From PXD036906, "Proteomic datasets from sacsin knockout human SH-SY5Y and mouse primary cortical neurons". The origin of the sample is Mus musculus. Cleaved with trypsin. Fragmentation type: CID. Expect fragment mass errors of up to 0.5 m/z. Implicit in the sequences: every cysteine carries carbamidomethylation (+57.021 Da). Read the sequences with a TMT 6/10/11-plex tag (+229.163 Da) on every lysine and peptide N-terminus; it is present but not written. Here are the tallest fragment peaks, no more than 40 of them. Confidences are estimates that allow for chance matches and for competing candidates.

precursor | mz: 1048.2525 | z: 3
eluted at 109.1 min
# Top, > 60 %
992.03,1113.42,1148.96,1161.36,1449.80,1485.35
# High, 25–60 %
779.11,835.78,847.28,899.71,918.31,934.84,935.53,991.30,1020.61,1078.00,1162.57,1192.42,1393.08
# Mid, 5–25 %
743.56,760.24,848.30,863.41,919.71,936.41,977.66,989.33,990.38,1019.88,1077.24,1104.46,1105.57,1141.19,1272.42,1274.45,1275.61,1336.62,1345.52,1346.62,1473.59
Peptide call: AAQLHLPLMPLAALQALGDAASCQLLAR
Match confidence: 99%
Not ruled out: none
Molecular formula: C136[13C]4H237N38[15N]O38S2; Mass error: -0.0 ppm; Share of listed intensity explained: 78%; Backbone bonds with an ion: 16 of 27; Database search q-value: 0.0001; Precursor neutral mass: 3141.736 Da; Order not fixed by the main ion series: A1-L6, P7-A12, A27-R28
Labelled peaks: 760.24 = y6; 847.28 = y7; 918.31 = y8; 989.33 = y9; 1104.46 = y10; 1161.36 = y11; 1274.45 = y12; 1345.52 = y13; 1473.59 = y14; 863.41 = b6; 743.56 = b12²⁺; 779.11 = b13²⁺; 835.78 = b14²⁺; 899.71 = b15²⁺; 934.84 = b16²⁺; 992.03 = b17²⁺; 1019.88 = b18²⁺; 1078.00 = b19²⁺; 1113.42 = b20²⁺; 1148.96 = b21²⁺; 1192.42 = b22²⁺; 1272.42 = b23²⁺; 1336.62 = b24²⁺; 1393.08 = b25²⁺; 1449.80 = b26²⁺; 848.30 = y7 M+1; 990.38 = y9 M+1; 1105.57 = y10 M+1; 1275.61 = y12 M+1; 1346.62 = y13 M+1